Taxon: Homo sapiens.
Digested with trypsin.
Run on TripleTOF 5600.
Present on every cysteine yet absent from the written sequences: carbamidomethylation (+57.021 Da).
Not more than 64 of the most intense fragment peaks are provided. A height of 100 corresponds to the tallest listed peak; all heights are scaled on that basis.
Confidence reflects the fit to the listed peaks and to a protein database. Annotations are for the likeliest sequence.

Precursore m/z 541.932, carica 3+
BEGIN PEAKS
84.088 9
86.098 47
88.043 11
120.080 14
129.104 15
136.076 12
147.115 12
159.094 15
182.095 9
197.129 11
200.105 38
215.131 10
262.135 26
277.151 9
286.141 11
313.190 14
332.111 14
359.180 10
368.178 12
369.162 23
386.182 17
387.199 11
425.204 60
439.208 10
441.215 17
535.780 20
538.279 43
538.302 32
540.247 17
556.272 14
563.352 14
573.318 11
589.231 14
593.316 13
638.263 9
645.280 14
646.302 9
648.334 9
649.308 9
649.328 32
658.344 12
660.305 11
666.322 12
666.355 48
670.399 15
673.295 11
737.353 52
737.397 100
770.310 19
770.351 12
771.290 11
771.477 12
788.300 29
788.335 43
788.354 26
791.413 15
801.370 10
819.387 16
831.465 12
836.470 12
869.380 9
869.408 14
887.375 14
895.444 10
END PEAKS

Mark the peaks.
y1 +K (147.12), y2 +D (262.14), y3 +Y (425.20), y4 +I (538.28), y5 +Q (666.36), y6 +A (737.40), b2 +QA (200.11), b3 +W (386.18), b6 +ATD (673.30), b7 +D (788.34), b8 +V (887.38), y1-H2O (129.10), y5-H2O (648.33), y5-NH3 (649.33), b2-H2O (182.10), b3-H2O (368.18), b3-NH3 (369.16), b4-H2O (439.21), b5-H2O (540.25), b7-H2O (770.31), b7-NH3 (771.29), b8-H2O (869.38), int(DVA) (286.14), int(AQI) (313.19), int(TDD) (332.11), immonium L/I (86.10), immonium Y (136.08), immonium W (159.09)

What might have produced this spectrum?
#1 QAWATDDVAQIYDK, very likely, 90%

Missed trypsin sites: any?
No site was missed.

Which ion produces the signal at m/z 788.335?
m/z 788.335 is due to b7, that is, the first 7 residues (QAWATDD), charge 1+.